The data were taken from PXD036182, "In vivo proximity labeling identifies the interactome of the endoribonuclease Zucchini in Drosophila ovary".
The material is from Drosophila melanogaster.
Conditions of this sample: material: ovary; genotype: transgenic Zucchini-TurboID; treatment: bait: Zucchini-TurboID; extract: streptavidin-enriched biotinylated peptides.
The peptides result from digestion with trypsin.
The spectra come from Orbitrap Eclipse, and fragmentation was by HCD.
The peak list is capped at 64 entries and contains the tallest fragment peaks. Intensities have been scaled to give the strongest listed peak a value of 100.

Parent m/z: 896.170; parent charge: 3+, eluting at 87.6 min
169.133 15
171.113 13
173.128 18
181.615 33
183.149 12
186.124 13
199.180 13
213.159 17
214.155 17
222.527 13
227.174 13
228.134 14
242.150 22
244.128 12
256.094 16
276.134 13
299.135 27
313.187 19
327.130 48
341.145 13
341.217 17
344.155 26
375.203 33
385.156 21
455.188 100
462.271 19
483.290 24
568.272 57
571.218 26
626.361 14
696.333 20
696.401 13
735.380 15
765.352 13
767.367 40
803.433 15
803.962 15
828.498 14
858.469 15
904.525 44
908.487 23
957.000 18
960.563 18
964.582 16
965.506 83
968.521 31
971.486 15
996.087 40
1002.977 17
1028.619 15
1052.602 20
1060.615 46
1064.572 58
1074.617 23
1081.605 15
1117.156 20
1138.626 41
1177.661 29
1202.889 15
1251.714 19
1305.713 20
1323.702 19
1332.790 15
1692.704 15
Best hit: (pyro)-QGSAQIQALGKLSGILGIFQKM(ox)IASK
Chance of being right: 90%
Mods: cyclisation to pyroglutamate on the N-terminus and oxidation on M22 | Calculated mass: 2685.4888 Da | Intensity explained: 45% | Bonds covered: 10 of 25 | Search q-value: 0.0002 | From protein: Exportin-2 (Cse1, Q9XZU1) | Position in protein: 719-744 | Measured neutral mass: 2685.488 Da
Assignments: internal-ALG (242.150), b3 (256.094), a4 (299.135), internal-AQI (313.187), b4 (327.130), internal-GILG (341.217), internal-GSAQ (344.155), b5 (455.188), b6 (568.272), y11^2+ (626.361), b7 (696.333), b8 (767.367), y8-CH4SO (904.525), y18^2+ (960.563), y8 (968.521), y19^2+ (996.087), b21-H2O^2+ (1052.602), y9-NH3 (1064.572), y9 (1081.605), y10 (1138.626), y11 (1251.714)
Likely also present: VFQLQLVGPFEFLAGK [z=2] - b3 (375.203), b7 (828.498), y8 (908.487), y9 (965.506), y11 (1177.661), y12 (1305.713)